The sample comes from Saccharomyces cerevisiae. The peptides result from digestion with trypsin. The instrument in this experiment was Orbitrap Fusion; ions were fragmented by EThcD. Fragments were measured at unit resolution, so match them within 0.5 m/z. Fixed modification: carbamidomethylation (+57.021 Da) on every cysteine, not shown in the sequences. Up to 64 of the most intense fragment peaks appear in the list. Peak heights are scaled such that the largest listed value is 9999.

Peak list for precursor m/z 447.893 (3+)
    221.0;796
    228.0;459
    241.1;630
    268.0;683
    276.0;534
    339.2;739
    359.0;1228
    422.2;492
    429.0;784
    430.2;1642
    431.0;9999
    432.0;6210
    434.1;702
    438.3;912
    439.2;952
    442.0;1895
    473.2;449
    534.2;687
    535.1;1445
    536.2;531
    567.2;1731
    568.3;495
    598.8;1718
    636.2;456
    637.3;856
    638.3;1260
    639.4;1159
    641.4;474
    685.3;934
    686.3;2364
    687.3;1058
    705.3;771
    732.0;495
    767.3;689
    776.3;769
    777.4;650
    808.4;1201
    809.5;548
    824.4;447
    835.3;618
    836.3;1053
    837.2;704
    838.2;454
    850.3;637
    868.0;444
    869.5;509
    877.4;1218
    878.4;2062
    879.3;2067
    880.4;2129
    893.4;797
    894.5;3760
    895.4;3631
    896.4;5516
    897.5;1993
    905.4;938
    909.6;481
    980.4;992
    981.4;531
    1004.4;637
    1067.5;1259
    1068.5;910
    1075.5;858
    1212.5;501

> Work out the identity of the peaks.
y8 at 824.4; z2 at 268.0; z4 at 438.3; z5 at 567.2; z6 at 638.3; z8 at 808.4; z10 at 980.4; z11 at 1067.5; z12^2+ at 598.8; c2 at 276.0; c4 at 434.1; c5 at 535.1; c7 at 705.3; c8 at 776.3; c9 at 905.4; c10 at 1004.4; c11 at 1075.5; y6-17 at 637.3; prec-18^3+ at 442.0

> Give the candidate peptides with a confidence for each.
EESATLGAEVAHK
Assignment confidence: 98%

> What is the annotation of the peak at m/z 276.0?
You are looking at c2 at m/z 276.0, which corresponds to the first 2 residues (EE), charge 1+.

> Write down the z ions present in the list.
z2, z4, z5, z6, z8, z10, z11 and z12.